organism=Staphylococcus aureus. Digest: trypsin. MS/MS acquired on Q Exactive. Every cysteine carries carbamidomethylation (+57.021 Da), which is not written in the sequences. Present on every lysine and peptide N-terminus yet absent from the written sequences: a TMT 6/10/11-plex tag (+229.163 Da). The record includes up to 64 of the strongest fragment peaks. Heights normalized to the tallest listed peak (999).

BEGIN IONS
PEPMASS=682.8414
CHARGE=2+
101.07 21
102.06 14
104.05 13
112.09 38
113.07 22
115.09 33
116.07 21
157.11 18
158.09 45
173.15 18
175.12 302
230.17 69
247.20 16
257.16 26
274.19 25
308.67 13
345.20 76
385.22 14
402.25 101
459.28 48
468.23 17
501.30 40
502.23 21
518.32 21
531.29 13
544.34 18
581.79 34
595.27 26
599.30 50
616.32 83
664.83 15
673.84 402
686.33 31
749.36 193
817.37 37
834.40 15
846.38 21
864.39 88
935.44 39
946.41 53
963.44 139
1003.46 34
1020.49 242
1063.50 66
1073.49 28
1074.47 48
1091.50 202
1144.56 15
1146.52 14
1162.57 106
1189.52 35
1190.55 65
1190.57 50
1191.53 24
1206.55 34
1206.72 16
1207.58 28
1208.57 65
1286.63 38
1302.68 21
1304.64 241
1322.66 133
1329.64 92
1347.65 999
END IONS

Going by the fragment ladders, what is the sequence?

Neutral mass 1363.668 Da (precursor m/z 682.8414, 2+).

Take water plus a proton (19.018) as the start and read the y series from the C-terminus:
y1 175.12: +156.10 = R
y2 274.19: +99.07 = V
y3 402.25: +128.06 = Q
y4 531.29: +129.04 = E
y6 749.36: +218.07 = perhaps A + M(+15.99), or M + S (order unknown)
y7 864.39: +115.03 = D
y8 1020.49: +156.10 = R
Between the last y ion and the whole peptide (MH+): 344.19 = D with the terminal +229.16

b series, read from the N-terminus, starting from a proton (1.007):
b1 345.20: +344.19 = D with the terminal +229.16
b2 501.30: +156.10 = R
b3 616.32: +115.02 = D
b5 834.40: +218.08 = perhaps A + M(+15.99), or M + S (order unknown)
b6 963.44: +129.04 = E
b7 1091.50: +128.06 = Q
b8 1190.57: +99.07 = V
Delta (MH+ - H2O - last b): 156.09 = R

Together the steps give DRD[gap 218.08]EQVR, with each open stretch written as its mass.

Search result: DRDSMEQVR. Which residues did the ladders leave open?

218.08: SM, 218.073 by calculation
The whole peptide comes to 1363.672 Da, against 1363.668 measured.

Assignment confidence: 99%
Fragment assignments: 175.12 (y1), 274.19 (y2), 402.25 (y3), 531.29 (y4), 749.36 (y6), 864.39 (y7), 1020.49 (y8), 345.20 (b1), 501.30 (b2), 616.32 (b3), 834.40 (b5), 963.44 (b6), 1091.50 (b7), 1190.57 (b8), 157.11 (y1-H2O), 158.09 (y1-NH3), 257.16 (y2-NH3), 385.22 (y3-NH3), 846.38 (y7-H2O), 1003.46 (y8-NH3), 502.23 (y8-NH3++), 599.30 (b3-NH3), 686.33 (b4-NH3), 817.37 (b5-NH3), 946.41 (b6-NH3), 1073.49 (b7-H2O), 1074.47 (b7-NH3), 935.44 (a6), 1063.50 (a7), 1162.57 (a8), 673.84 (precursor-H2O++), 101.07 (immonium Q), 102.06 (immonium E), 104.05 (immonium M), 112.09 (immonium R-NH3), 230.17 (cleaved tag)